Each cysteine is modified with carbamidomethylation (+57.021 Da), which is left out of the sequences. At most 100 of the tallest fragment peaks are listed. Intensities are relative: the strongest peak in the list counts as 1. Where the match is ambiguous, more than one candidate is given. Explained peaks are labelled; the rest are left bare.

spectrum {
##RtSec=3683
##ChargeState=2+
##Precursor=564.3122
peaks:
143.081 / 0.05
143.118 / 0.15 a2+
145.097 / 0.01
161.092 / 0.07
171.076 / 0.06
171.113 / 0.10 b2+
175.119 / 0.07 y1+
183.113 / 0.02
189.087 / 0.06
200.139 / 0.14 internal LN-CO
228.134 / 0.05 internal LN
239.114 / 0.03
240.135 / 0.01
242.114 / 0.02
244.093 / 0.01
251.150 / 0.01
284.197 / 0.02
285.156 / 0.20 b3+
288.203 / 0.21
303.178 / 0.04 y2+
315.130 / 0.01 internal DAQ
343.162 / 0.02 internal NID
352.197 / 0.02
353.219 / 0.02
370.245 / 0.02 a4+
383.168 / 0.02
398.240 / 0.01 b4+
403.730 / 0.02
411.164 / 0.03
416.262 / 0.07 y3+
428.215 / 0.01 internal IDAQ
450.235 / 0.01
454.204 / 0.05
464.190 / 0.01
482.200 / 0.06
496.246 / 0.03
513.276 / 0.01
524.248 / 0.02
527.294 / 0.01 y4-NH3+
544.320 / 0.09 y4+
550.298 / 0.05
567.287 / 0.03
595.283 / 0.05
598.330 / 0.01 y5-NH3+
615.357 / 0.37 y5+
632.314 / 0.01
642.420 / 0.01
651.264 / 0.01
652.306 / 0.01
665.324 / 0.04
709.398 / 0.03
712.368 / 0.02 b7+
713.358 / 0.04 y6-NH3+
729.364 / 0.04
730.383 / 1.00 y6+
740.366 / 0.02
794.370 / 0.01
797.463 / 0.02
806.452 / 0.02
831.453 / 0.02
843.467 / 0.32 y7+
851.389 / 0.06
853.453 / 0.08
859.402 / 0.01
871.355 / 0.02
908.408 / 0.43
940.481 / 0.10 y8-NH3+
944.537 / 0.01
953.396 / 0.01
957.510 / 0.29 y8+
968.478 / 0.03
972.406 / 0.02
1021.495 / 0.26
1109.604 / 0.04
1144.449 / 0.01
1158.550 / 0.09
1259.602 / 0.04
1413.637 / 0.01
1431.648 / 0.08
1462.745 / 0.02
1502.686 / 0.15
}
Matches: {"GLNIDAQLQR": 0.99}
Modifications: none | Calculated mass: 1126.6095 Da | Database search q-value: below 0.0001 | Neutral mass: 1126.610 Da
Probable second peptide in the scan: STAGDTHLGGEDFDLR (3+, m/z 564.26): b2+ 189.087, y2+ 288.203, y4+ 550.298, y5+ 665.324, y6+ 794.370, y7+ 851.389, y8+ 908.408, y9+ 1021.495, y10+ 1158.550, y11+ 1259.602, y13+ 1431.648, y14+ 1502.686

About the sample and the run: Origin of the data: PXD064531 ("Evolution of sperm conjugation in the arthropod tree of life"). Sample details: organism: Cuerna striata; material: spermatostyles (pooled from several males); extract: SDS-PAGE gel slice, in-gel tryptic digest; fraction: gel slice 2. For digestion, trypsin was used. The data come from Orbitrap Fusion Lumos.